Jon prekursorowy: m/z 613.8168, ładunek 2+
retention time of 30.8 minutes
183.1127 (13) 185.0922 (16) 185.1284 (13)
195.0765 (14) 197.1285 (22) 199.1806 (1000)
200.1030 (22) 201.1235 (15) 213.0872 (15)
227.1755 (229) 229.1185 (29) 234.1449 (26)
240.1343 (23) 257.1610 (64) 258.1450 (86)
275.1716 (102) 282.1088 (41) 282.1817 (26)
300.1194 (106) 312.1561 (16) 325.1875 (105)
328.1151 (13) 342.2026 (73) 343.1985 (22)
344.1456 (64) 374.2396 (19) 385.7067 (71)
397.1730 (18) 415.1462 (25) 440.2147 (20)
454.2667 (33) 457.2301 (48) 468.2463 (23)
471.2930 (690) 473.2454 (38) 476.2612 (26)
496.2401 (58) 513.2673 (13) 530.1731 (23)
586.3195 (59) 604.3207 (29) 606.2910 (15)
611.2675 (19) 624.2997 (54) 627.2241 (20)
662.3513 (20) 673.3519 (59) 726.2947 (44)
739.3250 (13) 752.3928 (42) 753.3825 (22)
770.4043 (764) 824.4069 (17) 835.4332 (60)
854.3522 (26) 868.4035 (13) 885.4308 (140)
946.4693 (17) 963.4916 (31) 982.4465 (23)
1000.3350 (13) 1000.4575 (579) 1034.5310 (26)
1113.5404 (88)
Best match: LIDDPSDPVQK (almost certain)
Formula: C53H87N13O20 | Bonds covered: 9 of 10 | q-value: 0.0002 | From protein: Carboxyl-terminal protease (ctpA-1, Q8KD83) | Location: 441-451 | Protein's organism: Chlorobaculum tepidum
Fragment assignments: {"275.17": "y2", "374.24": "y3", "471.29": "y4", "586.32": "y5", "673.35": "y6", "770.40": "y7", "385.71": "y7++", "885.43": "y8", "1000.46": "y9", "1113.54": "y10", "227.18": "b2", "342.20": "b3", "457.23": "b4", "257.16": "y2-H2O", "258.15": "y2-NH3", "454.27": "y4-NH3", "752.39": "y7-H2O", "753.38": "y7-NH3", "868.40": "y8-NH3", "982.45": "y9-H2O", "199.18": "a2", "185.09": "int PS", "197.13": "int PV", "201.12": "int ID-CO", "213.09": "int DP", "229.12": "int ID", "282.11": "int DPS-H2O", "300.12": "int DPS", "312.16": "int DPV", "325.19": "int PVQ", "328.12": "int DDP", "344.15": "int IDD", "397.17": "int PSDP", "415.15": "int DDPS", "440.21": "int DPVQ", "496.24": "int PSDPV", "624.30": "int PSDPVQ"}

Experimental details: Material from Chlorobaculum tepidum TLS was analysed. Experimental condition: material: extracellular sulfur globules; time: 40 hours post incubation. Proteins were subjected to digestion with trypsin. For these spectra the fragmentation method was HCD.